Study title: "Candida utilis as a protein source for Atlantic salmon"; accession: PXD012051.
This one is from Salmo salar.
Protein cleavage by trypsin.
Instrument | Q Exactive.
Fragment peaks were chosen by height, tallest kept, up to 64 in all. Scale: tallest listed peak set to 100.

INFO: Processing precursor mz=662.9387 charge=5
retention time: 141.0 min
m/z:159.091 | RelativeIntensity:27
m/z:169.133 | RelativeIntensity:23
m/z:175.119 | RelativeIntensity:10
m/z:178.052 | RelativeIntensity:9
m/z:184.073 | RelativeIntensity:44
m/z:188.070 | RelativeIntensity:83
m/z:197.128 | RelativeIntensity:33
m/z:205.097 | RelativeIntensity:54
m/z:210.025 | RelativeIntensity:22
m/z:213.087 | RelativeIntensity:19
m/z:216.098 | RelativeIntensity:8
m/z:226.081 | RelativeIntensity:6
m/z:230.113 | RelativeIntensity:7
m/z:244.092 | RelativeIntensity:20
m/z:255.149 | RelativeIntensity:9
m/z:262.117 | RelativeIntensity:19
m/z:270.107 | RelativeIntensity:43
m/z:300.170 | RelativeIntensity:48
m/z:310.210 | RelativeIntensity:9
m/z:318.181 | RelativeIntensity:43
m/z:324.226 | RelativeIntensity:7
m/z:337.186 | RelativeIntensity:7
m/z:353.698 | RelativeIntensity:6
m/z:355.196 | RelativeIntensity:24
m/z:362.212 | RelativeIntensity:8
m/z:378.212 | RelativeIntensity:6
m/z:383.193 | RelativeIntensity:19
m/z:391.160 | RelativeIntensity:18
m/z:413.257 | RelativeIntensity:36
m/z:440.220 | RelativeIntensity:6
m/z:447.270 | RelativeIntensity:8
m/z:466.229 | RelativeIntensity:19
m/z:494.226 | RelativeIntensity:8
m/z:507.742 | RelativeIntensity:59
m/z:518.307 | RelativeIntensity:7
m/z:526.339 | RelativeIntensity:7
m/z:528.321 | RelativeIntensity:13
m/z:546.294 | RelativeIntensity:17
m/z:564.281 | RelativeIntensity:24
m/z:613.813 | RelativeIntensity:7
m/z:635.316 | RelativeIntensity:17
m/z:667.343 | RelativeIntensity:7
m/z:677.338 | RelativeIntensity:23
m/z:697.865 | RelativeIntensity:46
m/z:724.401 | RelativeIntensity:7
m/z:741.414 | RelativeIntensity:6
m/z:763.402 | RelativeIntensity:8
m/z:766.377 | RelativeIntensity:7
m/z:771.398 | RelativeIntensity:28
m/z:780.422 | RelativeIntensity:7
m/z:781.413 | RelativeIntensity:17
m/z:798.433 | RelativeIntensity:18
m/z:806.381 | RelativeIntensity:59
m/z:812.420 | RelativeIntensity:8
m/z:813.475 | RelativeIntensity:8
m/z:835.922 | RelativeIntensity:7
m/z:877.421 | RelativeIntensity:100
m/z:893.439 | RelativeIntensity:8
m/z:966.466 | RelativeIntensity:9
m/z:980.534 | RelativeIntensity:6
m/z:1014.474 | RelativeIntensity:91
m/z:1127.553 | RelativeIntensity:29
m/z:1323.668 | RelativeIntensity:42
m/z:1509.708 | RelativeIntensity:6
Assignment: WLILNTQQPDGIFNEFAPVIHAEMTGNVR
How sure: 0.99
Elemental formula: C150H228N40O43S
Monoisotopic mass: 3309.6605 Da
Intensity explained: 69%
Bonds covered: 16 of 28
Observed mass: 3309.657 Da
Fragment ions:
m/z:159.091 | RelativeIntensity:27 | label:imm. W
m/z:169.133 | RelativeIntensity:23 | label:internal PV-CO
m/z:175.119 | RelativeIntensity:10 | label:y1
m/z:178.052 | RelativeIntensity:9 | label:?
m/z:184.073 | RelativeIntensity:44 | label:?
m/z:188.070 | RelativeIntensity:83 | label:?
m/z:197.128 | RelativeIntensity:33 | label:internal PV
m/z:205.097 | RelativeIntensity:54 | label:?
m/z:210.025 | RelativeIntensity:22 | label:?
m/z:213.087 | RelativeIntensity:19 | label:internal PD
m/z:216.098 | RelativeIntensity:8 | label:internal NT
m/z:226.081 | RelativeIntensity:6 | label:internal NE-H2O
m/z:230.113 | RelativeIntensity:7 | label:internal TQ
m/z:244.092 | RelativeIntensity:20 | label:internal NE
m/z:255.149 | RelativeIntensity:9 | label:?
m/z:262.117 | RelativeIntensity:19 | label:internal FN
m/z:270.107 | RelativeIntensity:43 | label:internal PDG
m/z:300.170 | RelativeIntensity:48 | label:b2
m/z:310.210 | RelativeIntensity:9 | label:internal PVI
m/z:318.181 | RelativeIntensity:43 | label:internal GIF
m/z:324.226 | RelativeIntensity:7 | label:?
m/z:337.186 | RelativeIntensity:7 | label:?
m/z:353.698 | RelativeIntensity:6 | label:?
m/z:355.196 | RelativeIntensity:24 | label:?
m/z:362.212 | RelativeIntensity:8 | label:?
m/z:378.212 | RelativeIntensity:6 | label:?
m/z:383.193 | RelativeIntensity:19 | label:internal PDGI
m/z:391.160 | RelativeIntensity:18 | label:internal FNE
m/z:413.257 | RelativeIntensity:36 | label:b3
m/z:440.220 | RelativeIntensity:6 | label:?
m/z:447.270 | RelativeIntensity:8 | label:internal PVIH
m/z:466.229 | RelativeIntensity:19 | label:?
m/z:494.226 | RelativeIntensity:8 | label:?
m/z:507.742 | RelativeIntensity:59 | label:y9²⁺
m/z:518.307 | RelativeIntensity:7 | label:internal PVIHA
m/z:526.339 | RelativeIntensity:7 | label:b4
m/z:528.321 | RelativeIntensity:13 | label:?
m/z:546.294 | RelativeIntensity:17 | label:y5
m/z:564.281 | RelativeIntensity:24 | label:y10²⁺
m/z:613.813 | RelativeIntensity:7 | label:y11²⁺
m/z:635.316 | RelativeIntensity:17 | label:?
m/z:667.343 | RelativeIntensity:7 | label:?
m/z:677.338 | RelativeIntensity:23 | label:y6
m/z:697.865 | RelativeIntensity:46 | label:y13²⁺
m/z:724.401 | RelativeIntensity:7 | label:b6-NH3
m/z:741.414 | RelativeIntensity:6 | label:?
m/z:763.402 | RelativeIntensity:8 | label:?
m/z:766.377 | RelativeIntensity:7 | label:?
m/z:771.398 | RelativeIntensity:28 | label:y14²⁺
m/z:780.422 | RelativeIntensity:7 | label:?
m/z:781.413 | RelativeIntensity:17 | label:?
m/z:798.433 | RelativeIntensity:18 | label:?
m/z:806.381 | RelativeIntensity:59 | label:y7
m/z:812.420 | RelativeIntensity:8 | label:?
m/z:813.475 | RelativeIntensity:8 | label:?
m/z:835.922 | RelativeIntensity:7 | label:y15²⁺
m/z:877.421 | RelativeIntensity:100 | label:y8
m/z:893.439 | RelativeIntensity:8 | label:?
m/z:966.466 | RelativeIntensity:9 | label:y17²⁺
m/z:980.534 | RelativeIntensity:6 | label:b8-NH3
m/z:1014.474 | RelativeIntensity:91 | label:y9
m/z:1127.553 | RelativeIntensity:29 | label:y10
m/z:1323.668 | RelativeIntensity:42 | label:y12
m/z:1509.708 | RelativeIntensity:6 | label:?